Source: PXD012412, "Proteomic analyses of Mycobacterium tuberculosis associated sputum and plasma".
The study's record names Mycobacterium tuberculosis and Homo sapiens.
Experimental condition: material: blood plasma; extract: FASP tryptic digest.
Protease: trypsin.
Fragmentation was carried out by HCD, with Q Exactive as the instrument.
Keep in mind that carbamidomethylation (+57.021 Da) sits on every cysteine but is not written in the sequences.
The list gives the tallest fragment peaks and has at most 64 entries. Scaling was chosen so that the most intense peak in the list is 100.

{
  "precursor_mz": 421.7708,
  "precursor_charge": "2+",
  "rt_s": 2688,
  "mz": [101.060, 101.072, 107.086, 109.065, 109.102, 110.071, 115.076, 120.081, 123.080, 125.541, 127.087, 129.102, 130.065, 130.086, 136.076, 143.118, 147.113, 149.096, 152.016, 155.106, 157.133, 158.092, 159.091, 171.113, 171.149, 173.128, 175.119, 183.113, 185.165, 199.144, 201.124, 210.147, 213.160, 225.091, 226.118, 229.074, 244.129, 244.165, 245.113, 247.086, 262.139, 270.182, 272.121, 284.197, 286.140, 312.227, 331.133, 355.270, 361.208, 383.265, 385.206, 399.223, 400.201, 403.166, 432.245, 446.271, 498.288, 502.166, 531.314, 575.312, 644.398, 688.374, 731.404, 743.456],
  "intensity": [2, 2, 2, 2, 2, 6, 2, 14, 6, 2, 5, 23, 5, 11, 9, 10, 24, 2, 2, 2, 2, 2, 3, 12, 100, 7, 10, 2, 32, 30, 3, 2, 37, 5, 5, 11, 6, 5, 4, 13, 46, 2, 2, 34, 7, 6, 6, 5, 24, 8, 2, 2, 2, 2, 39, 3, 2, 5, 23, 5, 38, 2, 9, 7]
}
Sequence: VVLVAVDK
Assignment confidence: confident, 99%
Competing matches: n/a
Modifications: none | Chemical formula: C39H71N9O11 | Calculated monoisotopic mass: 841.5273 Da | Mass error: -0.3 ppm | Bonds covered: 6 of 7 | Protein match: Complement C3 (C3, P01024)
Peaks accounted for: 147.113 y1 | 262.139 y2 | 361.208 y3 | 432.245 y4 | 531.314 y5 | 644.398 y6 | 199.144 b2 | 312.227 b3 | 129.102 y1-H2O | 130.086 y1-NH3 | 244.129 y2-H2O | 245.113 y2-NH3 | 171.149 a2 | 143.118 VA-CO internal | 171.113 VA internal | 185.165 VL-CO internal | 213.160 VL internal | 270.182 VAV internal | 284.197 LVA internal | 286.140 AVD internal | 383.265 VLVA internal | 385.206 VAVD internal